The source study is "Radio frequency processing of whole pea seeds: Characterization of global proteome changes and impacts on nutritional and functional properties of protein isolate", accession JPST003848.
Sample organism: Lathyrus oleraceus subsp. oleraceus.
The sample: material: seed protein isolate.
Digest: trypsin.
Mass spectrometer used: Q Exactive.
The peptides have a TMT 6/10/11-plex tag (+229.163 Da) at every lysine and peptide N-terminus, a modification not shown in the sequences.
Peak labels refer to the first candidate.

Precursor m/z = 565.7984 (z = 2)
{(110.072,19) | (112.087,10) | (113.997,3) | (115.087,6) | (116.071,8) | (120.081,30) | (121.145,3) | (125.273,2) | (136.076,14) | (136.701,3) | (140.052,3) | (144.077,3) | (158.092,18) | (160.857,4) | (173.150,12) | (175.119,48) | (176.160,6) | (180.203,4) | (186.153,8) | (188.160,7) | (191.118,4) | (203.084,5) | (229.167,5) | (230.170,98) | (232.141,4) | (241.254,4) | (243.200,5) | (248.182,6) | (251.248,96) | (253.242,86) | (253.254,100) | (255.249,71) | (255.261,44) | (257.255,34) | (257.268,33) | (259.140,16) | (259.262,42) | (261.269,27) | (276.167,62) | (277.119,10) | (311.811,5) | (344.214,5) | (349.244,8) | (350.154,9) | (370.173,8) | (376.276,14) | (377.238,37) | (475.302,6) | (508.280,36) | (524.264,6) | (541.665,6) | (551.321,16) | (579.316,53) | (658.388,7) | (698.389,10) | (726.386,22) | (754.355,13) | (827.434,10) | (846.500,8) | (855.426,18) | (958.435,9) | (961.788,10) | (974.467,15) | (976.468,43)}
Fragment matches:
mz,ion
175.12,y1
276.17,y2
754.36,y6
377.24,b1
508.28,b2
579.32,b3
726.39,b4
855.43,b5
158.09,y1-17
259.14,y2-17
349.24,a1
551.32,a3
698.39,a4
827.43,a5
350.15,MAF internal
112.09,imm R-17
120.08,imm F
230.17,cleaved tag
Peptide call: FMAFETR (99%)
Chemical formula: C49[13C]4H80N11[15N]O13S
Error: +2.6 ppm
Explained intensity: 39%
Bonds covered: 6 of 6
Residues whose order the peaks leave open: none